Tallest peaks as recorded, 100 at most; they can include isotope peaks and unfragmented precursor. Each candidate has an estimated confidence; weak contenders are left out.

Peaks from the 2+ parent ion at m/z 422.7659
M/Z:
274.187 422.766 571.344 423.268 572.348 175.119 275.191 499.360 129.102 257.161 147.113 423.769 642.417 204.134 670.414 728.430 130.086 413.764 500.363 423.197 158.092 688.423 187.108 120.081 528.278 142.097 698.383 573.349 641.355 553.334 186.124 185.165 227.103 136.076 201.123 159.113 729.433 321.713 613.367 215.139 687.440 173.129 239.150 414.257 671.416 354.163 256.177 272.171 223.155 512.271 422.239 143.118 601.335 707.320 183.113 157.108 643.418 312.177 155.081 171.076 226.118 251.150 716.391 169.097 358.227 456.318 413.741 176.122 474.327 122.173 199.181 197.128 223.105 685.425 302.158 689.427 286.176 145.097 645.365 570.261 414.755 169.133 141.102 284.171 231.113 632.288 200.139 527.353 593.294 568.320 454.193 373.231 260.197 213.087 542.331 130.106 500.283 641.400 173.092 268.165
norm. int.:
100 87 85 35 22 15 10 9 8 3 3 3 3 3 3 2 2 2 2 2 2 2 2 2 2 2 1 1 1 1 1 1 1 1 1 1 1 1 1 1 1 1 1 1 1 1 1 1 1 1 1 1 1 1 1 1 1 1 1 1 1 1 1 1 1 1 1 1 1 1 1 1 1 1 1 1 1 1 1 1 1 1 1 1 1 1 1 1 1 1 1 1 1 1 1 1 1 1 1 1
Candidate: ITIKDVR, fair
Labelled peaks: y1-H2O (157.108), y1-NH3 (158.092), y1 (175.119), y1 M+1 (176.122), b2-H2O (197.128), b2 (215.139), y2-H2O (256.177), y2-NH3 (257.161), y2 (274.187), y2 M+1 (275.191), b5++ (286.176), prec-H2O++ (413.764), prec-NH3++ (414.257), prec++ (422.766), prec++ M+1 (423.268), prec++ M+2 (423.769), b4 (456.318), y4-NH3 (500.283), b5-H2O (553.334), b5 (571.344), b5 M+1 (572.348), b5 M+2 (573.349), y5-NH3 (613.367), a6 (642.417), a6 M+1 (643.418), b6 (670.414), b6 M+1 (671.416)

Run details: Sample: Homo sapiens. Recorded for this sample: strain: LX-2; material: hepatic stellate cell lysate (in vitro labeling); comparison: 10 µM DP-PT probe versus 10 µM DP-PT probe plus 50 µM DP. The proteins were cleaved with trypsin. Peptides were fragmented with HCD and the spectra were recorded on Q Exactive.